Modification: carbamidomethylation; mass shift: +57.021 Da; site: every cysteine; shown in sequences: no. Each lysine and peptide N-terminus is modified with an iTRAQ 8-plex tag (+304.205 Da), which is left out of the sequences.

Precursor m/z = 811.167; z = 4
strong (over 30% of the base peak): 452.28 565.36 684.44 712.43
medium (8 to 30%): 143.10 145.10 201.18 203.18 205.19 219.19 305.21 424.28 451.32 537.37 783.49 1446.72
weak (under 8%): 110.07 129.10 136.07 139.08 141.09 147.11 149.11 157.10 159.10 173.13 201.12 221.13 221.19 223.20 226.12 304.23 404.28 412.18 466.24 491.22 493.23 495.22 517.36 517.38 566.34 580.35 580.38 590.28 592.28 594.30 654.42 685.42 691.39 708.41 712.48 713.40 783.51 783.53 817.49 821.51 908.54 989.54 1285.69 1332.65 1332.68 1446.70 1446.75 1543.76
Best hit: VLHYGDLDDNPQGEVTFESLQEK
Estimated confidence: 0.90
PTMs: only the fixed ones | Calculated mass: 3240.6400 Da | Intensity explained: 16% | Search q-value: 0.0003 | Measured neutral mass: 3240.639 Da
Peaks accounted for: y(1) = 451.32, intact tag = 305.21, b(10) = 1446.72, y(3)-NH3 = 691.39, y(2) = 580.35, b(1) = 404.28, b(6) = 989.54, b(9) = 1332.68, b(3) = 654.42, y(3) = 708.41, b(2) = 517.36, y(5) = 908.54, b(4) = 817.49, immonium H = 110.07, y(8) = 1285.69, immonium Y = 136.07, b(11) = 1543.76, y(4) = 821.51

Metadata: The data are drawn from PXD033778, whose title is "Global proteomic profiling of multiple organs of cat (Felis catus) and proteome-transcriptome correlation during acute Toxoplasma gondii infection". Material from Felis catus was analysed. Recorded for this sample: time: 7 days post-infection. The protease here was trypsin. Spectra from TripleTOF 5600.